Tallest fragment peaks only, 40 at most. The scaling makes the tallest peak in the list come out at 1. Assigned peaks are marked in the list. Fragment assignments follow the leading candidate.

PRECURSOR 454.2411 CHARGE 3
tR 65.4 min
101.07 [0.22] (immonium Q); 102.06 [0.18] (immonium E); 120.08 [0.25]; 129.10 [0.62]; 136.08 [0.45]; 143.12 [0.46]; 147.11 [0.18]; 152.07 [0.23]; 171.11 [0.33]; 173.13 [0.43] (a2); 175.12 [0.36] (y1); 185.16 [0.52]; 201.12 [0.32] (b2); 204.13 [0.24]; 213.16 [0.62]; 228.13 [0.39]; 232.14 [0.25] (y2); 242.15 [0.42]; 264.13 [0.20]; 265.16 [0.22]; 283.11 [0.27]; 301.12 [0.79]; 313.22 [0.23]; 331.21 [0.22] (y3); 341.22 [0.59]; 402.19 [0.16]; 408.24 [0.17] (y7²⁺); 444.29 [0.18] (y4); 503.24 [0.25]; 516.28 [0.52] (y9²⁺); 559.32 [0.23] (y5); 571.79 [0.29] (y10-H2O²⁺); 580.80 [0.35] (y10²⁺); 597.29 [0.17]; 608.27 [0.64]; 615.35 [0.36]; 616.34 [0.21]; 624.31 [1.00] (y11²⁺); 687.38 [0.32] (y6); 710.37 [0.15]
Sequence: LSESEKQDLVGR [almost certain]
Mods: none
Share of listed intensity explained: 36%
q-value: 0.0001
Observed mass: 1359.701 Da
Residues the ladder does not order: S4-E5

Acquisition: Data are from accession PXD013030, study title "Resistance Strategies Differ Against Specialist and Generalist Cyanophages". The digestion used trypsin. Recorded with HCD fragmentation (instrument: Q Exactive).